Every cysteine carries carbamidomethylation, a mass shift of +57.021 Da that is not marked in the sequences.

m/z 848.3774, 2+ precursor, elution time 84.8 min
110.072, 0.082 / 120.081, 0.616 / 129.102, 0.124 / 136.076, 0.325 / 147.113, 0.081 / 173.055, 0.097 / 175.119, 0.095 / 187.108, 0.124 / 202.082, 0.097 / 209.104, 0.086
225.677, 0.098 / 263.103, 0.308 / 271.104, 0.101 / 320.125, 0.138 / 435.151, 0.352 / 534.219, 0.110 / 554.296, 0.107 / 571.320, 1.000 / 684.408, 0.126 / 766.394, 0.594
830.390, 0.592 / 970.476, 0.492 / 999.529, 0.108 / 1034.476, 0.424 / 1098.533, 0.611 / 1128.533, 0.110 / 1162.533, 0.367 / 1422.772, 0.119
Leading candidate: GDFDVQGFPTM[+15.9949]YFR 99%
Molecular formula: C78H106N18O23S
Error: +0.2 ppm
Explained intensity: 60%
Bond coverage: 7 of 13
From protein: Protein disulfide-isomerase (A0A3Q7HIP9)
Taxon: Solanum lycopersicum
Order not fixed by the main ion series: G1-D2, G7-F8, P9-F13
Peak assignments: y1 at 175.119, y6 at 830.390, y8 at 1034.476, y9 at 1162.533, b2 at 173.055, b3 at 320.125, b4 at 435.151, b5 at 534.219, y8-CH4SO at 970.476, y9-CH4SO at 1098.533, int DF at 263.103, F immonium at 120.081, Y immonium at 136.076

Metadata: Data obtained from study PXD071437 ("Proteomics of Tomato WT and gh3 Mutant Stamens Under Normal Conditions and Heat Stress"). The sample originates from Solanum lycopersicum. Conditions of this sample: strain: Micro-Tom; material: stamens from 10 mm floral buds. The peptides result from digestion with trypsin. For these measurements the instrument was Q Exactive.